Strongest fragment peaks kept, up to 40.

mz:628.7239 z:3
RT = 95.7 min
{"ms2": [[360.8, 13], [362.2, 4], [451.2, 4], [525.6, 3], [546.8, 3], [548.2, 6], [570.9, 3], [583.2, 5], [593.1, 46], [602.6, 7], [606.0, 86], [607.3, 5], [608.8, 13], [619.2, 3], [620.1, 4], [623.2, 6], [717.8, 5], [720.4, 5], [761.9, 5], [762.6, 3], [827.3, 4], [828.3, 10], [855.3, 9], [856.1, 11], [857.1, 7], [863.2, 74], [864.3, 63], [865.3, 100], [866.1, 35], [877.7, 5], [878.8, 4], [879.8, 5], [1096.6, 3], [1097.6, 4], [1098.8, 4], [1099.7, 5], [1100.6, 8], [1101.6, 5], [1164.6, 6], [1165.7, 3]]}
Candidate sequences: {"[TMTpro]-GPVLQLHDLK[TMTpro]R": "90%"}
Mods: a TMTpro tag on the N-terminus and a TMTpro tag on K10
Formula: C73[13C]14H148N20[15N]4O21
Theoretical neutral mass: 1883.1602 Da
Precursor error: -5.5 ppm
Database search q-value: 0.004
From protein: Cell surface glycoprotein MUC18 (MCAM, P43121)
Position in protein: 389-399
Precursor neutral mass: 1883.150 Da
Residues the ladder does not order: P2-D8, L9-K10
Interpreted peaks: 720.4 (y3); 360.8 (y3++); 761.9 (y10++); 362.2 (b1); 1164.6 (b8); 855.3 (b10++); 1165.7 (b8 isotope)

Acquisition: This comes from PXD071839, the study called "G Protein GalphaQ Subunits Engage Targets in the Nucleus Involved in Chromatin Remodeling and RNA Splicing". The sample was prepared from Homo sapiens. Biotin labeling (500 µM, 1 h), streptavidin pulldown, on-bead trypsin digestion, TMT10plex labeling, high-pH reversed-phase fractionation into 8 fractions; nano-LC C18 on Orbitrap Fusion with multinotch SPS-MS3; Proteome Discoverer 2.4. The sample: strain: HEK293A; material: cells; extract: streptavidin pulldown of biotinylated proteins; multiplexed conditions: Galphaq(Q209L)-TurboID, Galphaq(wild type)-TurboID, TurboID-CaaX control. Protein cleavage by trypsin. Acquired on Orbitrap Fusion with CID. Expect fragment mass errors of up to 0.5 m/z.